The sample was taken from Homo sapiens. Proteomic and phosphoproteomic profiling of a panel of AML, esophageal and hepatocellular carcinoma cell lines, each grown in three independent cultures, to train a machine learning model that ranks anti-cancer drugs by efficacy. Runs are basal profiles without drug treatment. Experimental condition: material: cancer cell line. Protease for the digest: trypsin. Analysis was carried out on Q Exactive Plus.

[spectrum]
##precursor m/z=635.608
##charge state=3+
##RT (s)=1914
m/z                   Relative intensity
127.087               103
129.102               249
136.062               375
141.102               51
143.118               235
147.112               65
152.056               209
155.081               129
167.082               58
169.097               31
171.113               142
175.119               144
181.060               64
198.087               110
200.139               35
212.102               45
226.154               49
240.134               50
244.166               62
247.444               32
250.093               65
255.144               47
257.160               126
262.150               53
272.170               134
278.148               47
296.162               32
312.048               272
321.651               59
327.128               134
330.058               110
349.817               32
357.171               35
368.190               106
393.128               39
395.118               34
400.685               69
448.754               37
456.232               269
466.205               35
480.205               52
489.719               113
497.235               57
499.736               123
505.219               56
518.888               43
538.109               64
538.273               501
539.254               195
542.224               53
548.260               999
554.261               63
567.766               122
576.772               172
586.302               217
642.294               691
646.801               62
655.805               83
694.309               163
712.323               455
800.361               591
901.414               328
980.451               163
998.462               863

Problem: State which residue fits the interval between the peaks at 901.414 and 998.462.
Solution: Observed 97.048, residue mass 97.053, matched to proline (P).

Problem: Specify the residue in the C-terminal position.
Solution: The residue is arginine (R).

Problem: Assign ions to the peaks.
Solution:
internal GP-CO: 127.087
a2: 143.118
internal GP: 155.081
b2: 171.113
y1: 175.119
b3-H3PO4: 240.134
y2: 262.150
internal PPT-H2O: 278.148
internal PPT: 296.162
y6^2: 321.651
y7^2: 357.171
b4-H3PO4: 368.190
y8^2: 400.685
y4: 456.232
b5-H3PO4: 497.235
y10^2: 499.736
y11-H2O^2: 539.254
y11^2: 548.260
b6-H3PO4: 554.261
y12-H2O^2: 567.766
y12^2: 576.772
y6: 642.294
y14-H2O^2: 646.801
y14^2: 655.805
b8-H3PO4: 712.323
y8: 800.361
y9: 901.414
y10-H2O: 980.451
y10: 998.462

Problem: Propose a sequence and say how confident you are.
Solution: GLS[Phospho]QEGTGPPTSAGEGHSR
Reliability: very likely
Alternative assignments: -

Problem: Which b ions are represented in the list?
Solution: b2.

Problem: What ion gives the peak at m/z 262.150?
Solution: m/z: 262.150 | Ion: y2 | Description: the last 2 residues (SR), charge 1+